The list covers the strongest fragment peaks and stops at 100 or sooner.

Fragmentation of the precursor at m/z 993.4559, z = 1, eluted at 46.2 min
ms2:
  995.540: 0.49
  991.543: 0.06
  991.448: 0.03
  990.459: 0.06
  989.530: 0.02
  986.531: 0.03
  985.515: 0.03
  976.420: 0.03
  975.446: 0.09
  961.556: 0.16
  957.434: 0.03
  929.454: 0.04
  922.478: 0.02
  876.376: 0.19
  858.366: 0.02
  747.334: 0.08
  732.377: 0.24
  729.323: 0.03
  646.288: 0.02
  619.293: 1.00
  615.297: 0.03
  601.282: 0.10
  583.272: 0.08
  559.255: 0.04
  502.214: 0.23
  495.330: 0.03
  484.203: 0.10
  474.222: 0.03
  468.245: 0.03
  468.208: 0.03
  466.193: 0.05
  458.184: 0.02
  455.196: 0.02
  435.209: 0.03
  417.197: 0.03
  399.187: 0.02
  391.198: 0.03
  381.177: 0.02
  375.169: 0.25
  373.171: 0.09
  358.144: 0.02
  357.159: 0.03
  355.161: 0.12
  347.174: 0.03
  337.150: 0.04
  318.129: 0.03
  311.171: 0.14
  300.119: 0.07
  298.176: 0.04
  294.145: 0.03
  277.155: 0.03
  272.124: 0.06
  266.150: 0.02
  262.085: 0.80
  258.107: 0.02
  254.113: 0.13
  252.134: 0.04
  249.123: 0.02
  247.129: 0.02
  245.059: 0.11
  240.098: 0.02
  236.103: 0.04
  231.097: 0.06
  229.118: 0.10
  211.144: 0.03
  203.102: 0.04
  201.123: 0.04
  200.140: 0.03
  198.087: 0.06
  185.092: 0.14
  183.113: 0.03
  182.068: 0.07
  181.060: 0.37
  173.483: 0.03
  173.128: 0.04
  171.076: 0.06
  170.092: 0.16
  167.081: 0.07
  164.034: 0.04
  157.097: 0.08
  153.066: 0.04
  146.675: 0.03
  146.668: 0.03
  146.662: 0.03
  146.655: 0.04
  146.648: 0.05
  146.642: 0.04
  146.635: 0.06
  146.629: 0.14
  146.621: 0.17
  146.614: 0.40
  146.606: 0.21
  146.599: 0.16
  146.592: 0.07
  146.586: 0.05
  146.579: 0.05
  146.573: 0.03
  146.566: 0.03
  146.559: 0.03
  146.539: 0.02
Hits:
- NM(ox)LPSSTEV (prob. 99%)
Modifications: oxidation on M2
Calculated monoisotopic mass: 992.4485 Da
Explained intensity: 45%
Cleavages seen: 6 of 8
Protein match: Centromere protein C (CENPC, Q03188)
Species: Homo sapiens
Measured neutral mass: 992.449 Da
Order not fixed by the main ion series: N1-M2, P4-S5
Fragment assignments: 198.09 b2-CH4SO, 229.12 y2-H2O, 247.13 y2, 254.11 internal PSS-H2O, 262.09 b2, 272.12 internal PSS, 298.18 internal LPS, 300.12 internal STE-H2O, 311.17 b3-CH4SO, 318.13 internal STE, 347.17 a3, 373.17 internal PSST, 375.17 b3, 417.20 y4-H2O, 435.21 y4, 455.20 b4-NH3, 502.21 internal PSSTE, 559.26 b5, 601.28 y6-H2O, 619.29 y6, 646.29 b6, 729.32 b7-H2O, 732.38 y7, 747.33 b7, 858.37 b8-H2O, 876.38 b8, 929.45 parent-CH4SO, 975.45 parent-H2O, 976.42 parent-NH3

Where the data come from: Origin (species): Homo sapiens. Conditions of this sample: run type: fraction series; strain: SK-N-MC expressing HLA-A*02:01; material: cells; health: Ewing sarcoma; treatment: interferon gamma; dose: 100 IU/mL; time: 24 h; extract: HLA class I peptides (bb7.2 immunoprecipitation); fraction: 6. The experiment did not involve protease digestion of the sample. Run on Orbitrap Fusion, fragmented with HCD.